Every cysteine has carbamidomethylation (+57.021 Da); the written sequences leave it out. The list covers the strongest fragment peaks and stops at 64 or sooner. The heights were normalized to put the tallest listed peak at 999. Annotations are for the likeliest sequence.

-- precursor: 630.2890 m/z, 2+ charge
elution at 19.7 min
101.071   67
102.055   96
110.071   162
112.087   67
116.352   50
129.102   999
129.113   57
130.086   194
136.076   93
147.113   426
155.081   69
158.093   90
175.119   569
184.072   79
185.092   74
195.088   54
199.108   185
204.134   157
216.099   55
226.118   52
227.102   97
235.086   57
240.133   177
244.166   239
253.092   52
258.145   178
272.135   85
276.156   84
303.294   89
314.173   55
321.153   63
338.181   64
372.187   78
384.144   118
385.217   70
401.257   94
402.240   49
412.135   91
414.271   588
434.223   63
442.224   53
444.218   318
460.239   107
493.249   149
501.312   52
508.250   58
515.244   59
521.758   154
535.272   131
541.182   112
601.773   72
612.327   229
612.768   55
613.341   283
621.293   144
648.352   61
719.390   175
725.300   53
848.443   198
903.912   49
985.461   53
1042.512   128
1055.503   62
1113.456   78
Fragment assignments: 147.113 [y1], 276.156 [y2], 434.223 [y4], 535.272 [y5], 648.352 [y6], 719.390 [y7], 848.443 [y8], 493.249 [y9(2+)], 1042.512 [y10], 521.758 [y10(2+)], 601.773 [y11(2+)], 412.135 [b4], 541.182 [b5], 725.300 [b7], 1113.456 [b11], 129.102 [y1-18], 130.086 [y1-17], 258.145 [y2-18], 384.144 [a4], 102.055 [Imm-E], 110.071 [Imm-H]
Putative peptide: GCGHEALTGTEK
Certainty: secure, 99%
Other candidates: -
Molecular formula: C50H82N16O20S
Theoretical neutral mass: 1258.5612 Da
Precursor error: +1.8 ppm
Explained intensity: 42%
Backbone bonds with an ion: 10 of 11
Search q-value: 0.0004
Source protein: Myelin proteolipid protein (PLP1, P60201)
Order taken from the database: G9-T10

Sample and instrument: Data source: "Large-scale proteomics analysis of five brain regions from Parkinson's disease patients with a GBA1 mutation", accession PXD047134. Biological source: Homo sapiens. Recorded for this sample: material: brain tissue; clinical group: idiopathic Parkinson's disease. Peptides were generated by digestion with trypsin. Spectra were recorded on Q Exactive HF using HCD fragmentation.